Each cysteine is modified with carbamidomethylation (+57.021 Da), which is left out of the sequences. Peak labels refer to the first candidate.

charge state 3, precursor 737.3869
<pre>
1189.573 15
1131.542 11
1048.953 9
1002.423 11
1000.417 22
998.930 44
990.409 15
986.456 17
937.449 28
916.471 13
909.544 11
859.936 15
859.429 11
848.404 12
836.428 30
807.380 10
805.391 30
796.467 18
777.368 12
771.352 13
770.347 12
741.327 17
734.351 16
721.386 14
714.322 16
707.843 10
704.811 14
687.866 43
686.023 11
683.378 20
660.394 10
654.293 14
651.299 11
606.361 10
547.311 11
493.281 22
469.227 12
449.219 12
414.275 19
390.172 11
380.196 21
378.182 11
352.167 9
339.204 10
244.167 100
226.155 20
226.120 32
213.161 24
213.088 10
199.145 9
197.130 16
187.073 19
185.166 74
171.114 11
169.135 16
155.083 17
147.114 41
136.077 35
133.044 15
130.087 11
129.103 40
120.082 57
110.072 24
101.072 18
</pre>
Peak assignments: 147.114 (y_1 +K) | 244.167 (y_2 +P) | 414.275 (y_4 +GL) | 683.378 (y_7 +GPD) | 796.467 (y_8 +L) | 909.544 (y_9 +L) | 687.866 (y_13++) | 859.429 (y_16++ +LDD) | 686.023 (y_19+++ +PQI) | 155.083 (b_2 +PG) | 380.196 (b_4 +PQ) | 493.281 (b_5 +I) | 606.361 (b_6 +L) | 721.386 (b_7 +D) | 836.428 (b_8 +D) | 651.299 (b_12++) | 707.843 (b_13++ +L) | 129.103 (y_1-H2O) | 130.087 (y_1-NH3) | 226.155 (y_2-H2O) | 339.204 (int PQI) | 101.072 (imm Q) | 110.072 (imm H) | 133.044 (imm C(cam)) | 859.936 (y_16++ 13C)
Suggested sequence: PGPQILDDPCAHLLGPDGLPK
Posterior probability: 99%
Modified residues: only the fixed ones
Molecular formula: C98H156N26O30S
Monoisotopic mass: 2209.1201 Da
Precursor error: +8.5 ppm
Matched intensity: 44%
Backbone bonds with an ion: 12 of 20
Protein match: Diphosphomevalonate decarboxylase (MVD, P53602)
Residues: 377-397
Observed mass: 2209.139 Da

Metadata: The sample analysed here came from Homo sapiens. Conditions of this sample: method: Q Exactive, LC-MS/MS. Fragmentation was carried out by HCD.